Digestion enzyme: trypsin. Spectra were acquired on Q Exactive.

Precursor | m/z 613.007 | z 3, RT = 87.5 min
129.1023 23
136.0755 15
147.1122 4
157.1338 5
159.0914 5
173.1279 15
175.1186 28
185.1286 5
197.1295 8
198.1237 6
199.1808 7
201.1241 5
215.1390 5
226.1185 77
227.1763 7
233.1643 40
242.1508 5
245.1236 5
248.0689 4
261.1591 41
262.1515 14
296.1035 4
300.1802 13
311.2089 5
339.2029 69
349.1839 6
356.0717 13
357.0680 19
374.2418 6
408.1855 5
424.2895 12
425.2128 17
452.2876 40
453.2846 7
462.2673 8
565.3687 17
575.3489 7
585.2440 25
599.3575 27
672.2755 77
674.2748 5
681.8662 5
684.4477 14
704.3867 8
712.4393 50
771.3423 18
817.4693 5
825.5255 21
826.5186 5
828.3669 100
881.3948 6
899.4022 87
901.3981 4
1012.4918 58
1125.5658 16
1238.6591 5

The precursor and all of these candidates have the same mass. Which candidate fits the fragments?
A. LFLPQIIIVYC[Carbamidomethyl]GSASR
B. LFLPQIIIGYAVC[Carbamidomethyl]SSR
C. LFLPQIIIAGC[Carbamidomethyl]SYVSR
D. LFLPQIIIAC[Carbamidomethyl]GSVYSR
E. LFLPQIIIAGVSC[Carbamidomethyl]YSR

Answer E: LFLPQIIIAGVSC[Carbamidomethyl]YSR.

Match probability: 99%
Fragment matches:
175.1186	y1 +R
262.1515	y2 +S
425.2128	y3 +Y
585.2440	y4 +C[Carbamidomethyl]
672.2755	y5 +S
771.3423	y6 +V
828.3669	y7 +G
899.4022	y8 +A
1012.4918	y9 +I
1125.5658	y10 +I
1238.6591	y11 +I
261.1591	b2 +LF
374.2418	b3 +L
599.3575	b5 +PQ
712.4393	b6 +I
825.5255	b7 +I
245.1236	y2-NH3
408.1855	y3-NH3
881.3948	y8-H2O
453.2846	b4-H2O
233.1643	a2
684.4477	a6
157.1338	internal-IA-CO
185.1286	internal-IA
198.1237	internal-PQ-CO
199.1808	internal-II-CO
226.1185	internal-PQ
227.1763	internal-II
242.1508	internal-QI
248.0689	internal-SC[Carbamidomethyl]
339.2029	internal-LPQ
452.2876	internal-LPQI
565.3687	internal-PQIII
136.0755	imm Y